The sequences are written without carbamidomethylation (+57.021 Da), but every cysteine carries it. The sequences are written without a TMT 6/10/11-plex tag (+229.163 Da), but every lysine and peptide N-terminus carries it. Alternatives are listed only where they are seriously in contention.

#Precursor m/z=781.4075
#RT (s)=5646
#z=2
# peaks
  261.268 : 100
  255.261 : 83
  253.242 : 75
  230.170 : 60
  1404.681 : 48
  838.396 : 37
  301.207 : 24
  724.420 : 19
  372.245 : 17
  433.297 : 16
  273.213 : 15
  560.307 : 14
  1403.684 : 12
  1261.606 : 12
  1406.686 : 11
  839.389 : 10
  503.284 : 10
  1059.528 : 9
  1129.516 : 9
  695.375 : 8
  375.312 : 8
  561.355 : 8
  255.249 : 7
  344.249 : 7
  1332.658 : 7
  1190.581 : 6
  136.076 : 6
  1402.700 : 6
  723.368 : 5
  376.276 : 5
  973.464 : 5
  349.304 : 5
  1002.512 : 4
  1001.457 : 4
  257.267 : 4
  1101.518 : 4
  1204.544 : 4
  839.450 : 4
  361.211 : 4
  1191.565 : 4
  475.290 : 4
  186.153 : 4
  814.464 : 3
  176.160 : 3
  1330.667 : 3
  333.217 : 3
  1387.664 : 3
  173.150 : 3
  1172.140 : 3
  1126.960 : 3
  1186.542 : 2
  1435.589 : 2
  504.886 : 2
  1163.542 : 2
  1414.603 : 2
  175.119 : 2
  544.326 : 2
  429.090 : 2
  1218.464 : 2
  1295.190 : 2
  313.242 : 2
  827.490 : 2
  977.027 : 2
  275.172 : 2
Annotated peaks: imm(Y) (136.08); tag ion (230.17); a1 (273.21); b1 (301.21); a2 (344.25); b2 (372.25); y1 (376.28); y2 (433.30); a3 (475.29); b3 (503.28); y3-NH3 (544.33); b4 (560.31); y3 (561.36); a5 (695.38); b5 (723.37); y4 (724.42); b6 (838.40); y5 (839.45); a7 (973.46); b7 (1001.46); y6 (1002.51); y7 (1059.53); a8 (1101.52); b8 (1129.52); b9 (1186.54); y8 (1190.58); y9 (1261.61)
First choice: AAMGYDYQGK, probability 99%
Mods: only the fixed ones
Precursor mass error: -0.5 ppm
Cleavages seen: 9 of 9
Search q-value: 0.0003
Source protein: Cortactin (MGAL_10B060792, A0A8B6BP95)
Protein positions: 233-242
Taxon: Mytilus galloprovincialis
Measured neutral mass: 1560.800 Da
Order not fixed by the main ion series: none

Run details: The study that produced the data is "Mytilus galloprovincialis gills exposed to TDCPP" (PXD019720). Sample species: Mytilus galloprovincialis. Sample details: run type: fraction series; material: gills; mixed conditions: control, solvent control (acetone) and TDCPP 10 µg/L at 7 and 28 days; extract: high pH reversed-phase peptide fraction; fraction: fraction 4. Proteins were proteolysed with trypsin. Run on LTQ Orbitrap Elite.